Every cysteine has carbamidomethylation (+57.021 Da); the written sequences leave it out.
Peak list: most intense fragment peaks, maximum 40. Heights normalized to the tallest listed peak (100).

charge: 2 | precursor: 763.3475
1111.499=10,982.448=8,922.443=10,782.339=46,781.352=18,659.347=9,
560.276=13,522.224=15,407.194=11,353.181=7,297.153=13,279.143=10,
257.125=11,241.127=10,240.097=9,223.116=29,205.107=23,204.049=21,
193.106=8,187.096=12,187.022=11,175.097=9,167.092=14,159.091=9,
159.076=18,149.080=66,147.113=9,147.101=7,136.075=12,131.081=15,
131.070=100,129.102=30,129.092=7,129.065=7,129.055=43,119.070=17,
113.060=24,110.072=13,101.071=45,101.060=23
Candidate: SAQQESLPYN(+0.98)MEK
Reliability: 98%
Modified residues: deamidation on N10; Molecular formula: C64H100N16O25S; Theoretical neutral mass: 1524.6766 Da; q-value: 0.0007; Taxon: Homo sapiens
Assigned peaks: {"y6": 782.339, "imm(Q)": 101.071, "y1-H2O": 129.102, "b2": 159.076, "a2": 131.081, "y4": 522.224, "imm(Y)": 136.075, "y3": 407.194, "y9": 1111.499, "y1": 147.113, "y8": 982.448}

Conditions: The sample was prepared from Homo sapiens. The sample: material: cultured cells incubated with human plasma; treatment: human plasma and biotin (TurboID proximity labeling); extract: streptavidin pull-down of biotinylated proteins. Protease for the digest: trypsin. Acquired on Q Exactive with HCD.